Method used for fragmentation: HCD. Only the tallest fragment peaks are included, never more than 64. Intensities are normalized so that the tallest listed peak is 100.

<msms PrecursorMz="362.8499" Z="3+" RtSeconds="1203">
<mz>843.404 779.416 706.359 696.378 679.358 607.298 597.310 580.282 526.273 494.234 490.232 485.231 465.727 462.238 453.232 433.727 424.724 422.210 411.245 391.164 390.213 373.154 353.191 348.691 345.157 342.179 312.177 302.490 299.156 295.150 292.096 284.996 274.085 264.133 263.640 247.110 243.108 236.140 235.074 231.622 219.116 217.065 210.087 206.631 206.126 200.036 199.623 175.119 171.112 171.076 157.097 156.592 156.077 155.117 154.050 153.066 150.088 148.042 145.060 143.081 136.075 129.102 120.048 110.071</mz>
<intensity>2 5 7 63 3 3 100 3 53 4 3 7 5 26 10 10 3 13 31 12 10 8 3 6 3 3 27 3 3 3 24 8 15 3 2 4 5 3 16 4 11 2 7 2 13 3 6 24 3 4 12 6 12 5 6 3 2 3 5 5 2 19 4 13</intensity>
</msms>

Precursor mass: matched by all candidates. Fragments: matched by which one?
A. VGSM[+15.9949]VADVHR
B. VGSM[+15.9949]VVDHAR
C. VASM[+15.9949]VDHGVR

A fits best. Matched b and y ions: 18 for A, 12 for B and 3 for C.

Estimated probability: 99%
Fragment annotation: {"175.12": "y1", "312.18": "y2", "156.59": "y2^2", "411.25": "y3", "206.13": "y3^2", "526.27": "y4", "263.64": "y4^2", "597.31": "y5", "299.16": "y5^2", "696.38": "y6", "348.69": "y6^2", "843.40": "y7", "422.21": "y7^2", "465.73": "y8^2", "494.23": "y9^2", "157.10": "b2", "391.16": "b4", "490.23": "b5", "295.15": "y2-NH3", "580.28": "y5-NH3", "779.42": "y7-CH4SO", "390.21": "y7-CH4SO^2", "433.73": "y8-CH4SO^2", "485.23": "y9-H2O^2", "373.15": "b4-H2O", "129.10": "a2", "462.24": "a5", "145.06": "GS internal", "171.11": "VA internal", "217.07": "SM[+15.9949]-H2O internal", "219.12": "M[+15.9949]V-CO internal", "235.07": "SM[+15.9949] internal", "247.11": "M[+15.9949]V internal", "274.09": "GSM[+15.9949]-H2O internal", "292.10": "GSM[+15.9949] internal", "110.07": "H immonium", "206.63": "y3^2 M+1"}